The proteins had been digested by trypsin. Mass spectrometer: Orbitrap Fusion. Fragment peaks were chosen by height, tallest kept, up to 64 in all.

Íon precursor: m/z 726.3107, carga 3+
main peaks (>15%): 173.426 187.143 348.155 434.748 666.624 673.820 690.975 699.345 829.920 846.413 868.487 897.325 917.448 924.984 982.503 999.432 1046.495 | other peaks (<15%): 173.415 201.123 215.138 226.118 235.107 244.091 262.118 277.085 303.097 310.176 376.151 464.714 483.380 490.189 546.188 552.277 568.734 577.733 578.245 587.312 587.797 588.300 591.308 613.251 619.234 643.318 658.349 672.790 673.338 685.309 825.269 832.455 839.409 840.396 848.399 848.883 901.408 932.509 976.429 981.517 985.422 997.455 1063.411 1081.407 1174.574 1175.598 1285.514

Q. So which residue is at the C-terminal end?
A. Residue: lysine (K).

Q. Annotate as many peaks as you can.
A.
310.176: y2 +YK
552.277: y4 +NQ
699.345: y5 +F
846.413: y6 +F
917.448: y7 +A
1046.495: y8 +E
1174.574: y9 +K
587.797: y9++
985.422: y15-H2O++
348.155: int EAF
588.300: y9++ M+1

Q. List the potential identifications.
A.
#1 (ac)-M(ox)EYNEYDKEAFFNQYK (confidence 0.99)

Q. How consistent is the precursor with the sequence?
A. m/z (calc) = 726.3105; error = +0.3 ppm.

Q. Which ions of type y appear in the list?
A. y2, y4, y5, y6, y7, y8 and y9.

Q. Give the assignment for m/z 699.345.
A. The peak at m/z 699.345 is assigned to y5, which represents the last 5 residues (FNQYK), charge 1+.